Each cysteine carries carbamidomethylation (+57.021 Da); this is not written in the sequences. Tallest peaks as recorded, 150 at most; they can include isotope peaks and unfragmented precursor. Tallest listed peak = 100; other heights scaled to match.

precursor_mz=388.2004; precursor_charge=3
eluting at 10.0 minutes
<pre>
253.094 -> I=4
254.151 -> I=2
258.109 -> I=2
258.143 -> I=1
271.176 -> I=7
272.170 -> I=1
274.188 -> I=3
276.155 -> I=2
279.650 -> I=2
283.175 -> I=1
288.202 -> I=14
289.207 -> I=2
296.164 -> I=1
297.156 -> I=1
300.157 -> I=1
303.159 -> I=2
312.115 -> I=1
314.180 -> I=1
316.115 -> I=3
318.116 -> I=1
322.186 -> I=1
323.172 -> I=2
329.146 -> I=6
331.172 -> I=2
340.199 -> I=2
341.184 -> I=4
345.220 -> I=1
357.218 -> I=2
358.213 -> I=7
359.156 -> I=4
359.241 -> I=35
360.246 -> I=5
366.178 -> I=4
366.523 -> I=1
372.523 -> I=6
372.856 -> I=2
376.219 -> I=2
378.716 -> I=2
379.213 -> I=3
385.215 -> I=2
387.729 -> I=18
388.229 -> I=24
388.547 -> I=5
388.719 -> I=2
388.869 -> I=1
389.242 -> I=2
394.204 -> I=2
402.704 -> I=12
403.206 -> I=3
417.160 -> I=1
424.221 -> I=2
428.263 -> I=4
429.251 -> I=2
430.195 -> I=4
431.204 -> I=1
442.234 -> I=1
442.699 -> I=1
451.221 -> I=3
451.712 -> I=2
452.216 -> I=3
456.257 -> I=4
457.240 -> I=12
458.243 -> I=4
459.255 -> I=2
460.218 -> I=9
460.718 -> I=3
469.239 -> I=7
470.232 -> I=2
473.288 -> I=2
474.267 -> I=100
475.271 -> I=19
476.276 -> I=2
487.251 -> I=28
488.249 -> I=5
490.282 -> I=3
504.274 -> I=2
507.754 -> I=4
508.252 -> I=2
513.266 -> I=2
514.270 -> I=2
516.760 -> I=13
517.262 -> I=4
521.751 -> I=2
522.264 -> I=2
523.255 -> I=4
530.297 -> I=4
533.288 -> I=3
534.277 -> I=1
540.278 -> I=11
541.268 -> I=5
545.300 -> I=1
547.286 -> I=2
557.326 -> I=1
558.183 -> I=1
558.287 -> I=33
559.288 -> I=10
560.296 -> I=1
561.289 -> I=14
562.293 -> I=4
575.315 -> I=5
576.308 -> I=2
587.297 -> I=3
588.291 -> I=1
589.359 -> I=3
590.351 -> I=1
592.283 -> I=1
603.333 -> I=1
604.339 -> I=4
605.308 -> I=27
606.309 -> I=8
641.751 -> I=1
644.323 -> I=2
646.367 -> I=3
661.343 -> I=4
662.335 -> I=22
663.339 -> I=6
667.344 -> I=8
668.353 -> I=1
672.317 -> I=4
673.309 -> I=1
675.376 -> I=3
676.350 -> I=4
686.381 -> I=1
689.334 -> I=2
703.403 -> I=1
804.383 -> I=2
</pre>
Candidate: KTQEAMN[+0.9840]AIR [near certain, 99%]
Labelled peaks: QE internal = 258.109, y2-NH3 = 271.176, b5++ = 279.650, y2 = 288.202, y2 isotope = 289.207, N[+0.9840]AI internal = 300.157, y5++ = 303.159, QEA internal = 329.146, b3-H2O = 340.199, b3-NH3 = 341.184, b3 = 358.213, TQE internal = 359.156, y3 = 359.241, y3 isotope = 360.246, TQEA internal = 430.195, y4-H2O = 456.257, y4-NH3 = 457.240, y4-NH3 isotope = 458.243, a4 = 459.255, b4-H2O = 469.239, b4-NH3 = 470.232, y4 = 474.267, y4 isotope = 475.271, y4 2nd isotope = 476.276, b4 = 487.251, a5 = 530.297, b5-H2O = 540.278, b5-NH3 = 541.268, b5 = 558.287, b5 isotope = 559.288, b5 2nd isotope = 560.296, y5-NH3 = 588.291, y5 = 605.308, y5 isotope = 606.309, y6 = 676.350, b6 = 689.334

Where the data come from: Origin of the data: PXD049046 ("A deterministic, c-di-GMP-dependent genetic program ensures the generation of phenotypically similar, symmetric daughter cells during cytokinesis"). The sample originates from Myxococcus xanthus. Experimental condition: material: cells; treatment: biotin 100 µM and cephalexin 35 µg/ml; time: 4 h; medium: 1% CTT liquid medium; extract: streptavidin enrichment of biotinylated proteins, on-bead tryptic digest. The sample was digested using trypsin. Fragmentation by HCD; spectra measured on Orbitrap Exploris 480.